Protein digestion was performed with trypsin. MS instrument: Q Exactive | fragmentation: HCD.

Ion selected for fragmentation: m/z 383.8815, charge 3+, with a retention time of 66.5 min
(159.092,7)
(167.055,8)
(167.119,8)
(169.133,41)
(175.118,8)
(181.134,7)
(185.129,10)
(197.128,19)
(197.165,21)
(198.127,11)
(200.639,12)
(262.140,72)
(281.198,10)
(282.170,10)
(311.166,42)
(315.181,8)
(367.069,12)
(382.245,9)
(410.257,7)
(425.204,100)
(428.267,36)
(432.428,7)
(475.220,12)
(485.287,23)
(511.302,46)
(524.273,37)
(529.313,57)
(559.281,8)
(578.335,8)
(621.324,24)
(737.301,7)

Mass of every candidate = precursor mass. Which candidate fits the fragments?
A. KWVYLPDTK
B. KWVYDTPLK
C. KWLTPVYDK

KWLTPVYDK, option C. Number of matched b and y ions: 1 for A, 1 for B and 8 for C.

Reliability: very high
Labelled peaks:
262.140: y2
425.204: y3
524.273: y4
621.324: y5
311.166: y5++
315.181: b2
428.267: b3
529.313: b4
410.257: b3-H2O
511.302: b4-H2O
169.133: int(PV-CO)
197.128: int(PV)
475.220: int(PVYD)
159.092: imm(W)